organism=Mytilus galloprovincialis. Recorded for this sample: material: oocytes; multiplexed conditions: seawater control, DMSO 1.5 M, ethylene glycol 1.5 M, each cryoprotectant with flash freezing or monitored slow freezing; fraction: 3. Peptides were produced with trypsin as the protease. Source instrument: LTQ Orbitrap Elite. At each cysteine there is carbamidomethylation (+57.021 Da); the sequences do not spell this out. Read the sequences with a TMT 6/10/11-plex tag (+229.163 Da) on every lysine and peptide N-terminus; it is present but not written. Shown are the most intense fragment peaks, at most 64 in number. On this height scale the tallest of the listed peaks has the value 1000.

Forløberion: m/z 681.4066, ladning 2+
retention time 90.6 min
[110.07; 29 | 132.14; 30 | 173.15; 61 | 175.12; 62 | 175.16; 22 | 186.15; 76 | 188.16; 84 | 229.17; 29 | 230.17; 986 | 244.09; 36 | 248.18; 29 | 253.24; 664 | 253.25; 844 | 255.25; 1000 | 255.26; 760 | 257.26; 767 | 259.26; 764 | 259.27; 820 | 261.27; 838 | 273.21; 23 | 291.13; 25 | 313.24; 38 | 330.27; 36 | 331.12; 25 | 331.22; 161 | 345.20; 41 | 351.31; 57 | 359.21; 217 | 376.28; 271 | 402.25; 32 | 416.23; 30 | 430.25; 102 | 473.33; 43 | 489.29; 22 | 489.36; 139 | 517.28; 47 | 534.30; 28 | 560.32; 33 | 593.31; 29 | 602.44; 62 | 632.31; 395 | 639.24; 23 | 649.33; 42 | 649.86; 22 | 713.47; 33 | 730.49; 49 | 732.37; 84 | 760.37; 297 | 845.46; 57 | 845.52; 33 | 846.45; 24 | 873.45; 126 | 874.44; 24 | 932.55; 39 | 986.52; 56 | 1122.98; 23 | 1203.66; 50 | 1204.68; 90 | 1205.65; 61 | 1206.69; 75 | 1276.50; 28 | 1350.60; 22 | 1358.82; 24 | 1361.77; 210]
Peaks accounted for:
| m/z | ion |
|---|---|
| 230.17 | cleaved tag |
| 331.22 | a1 |
| 359.21 | b1 |
| 376.28 | y1 |
| 402.25 | a2 |
| 430.25 | b2 |
| 489.29 | a3 |
| 489.36 | y2 |
| 517.28 | b3 |
| 602.44 | y3 |
| 632.31 | b4 |
| 713.47 | y4-NH3 |
| 730.49 | y4 |
| 732.37 | a5 |
| 760.37 | b5 |
| 845.52 | y5 |
| 873.45 | b6 |
| 932.55 | y6 |
| 986.52 | b7 |
Candidate: EASDQLLK
Match probability: 0.99
Precursor error: +1.4 ppm; Intensity explained: 28%; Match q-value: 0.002; Protein match: Vitellogenin (MGAL_10B083961, A0A8B6F3S5); Species: Mytilus galloprovincialis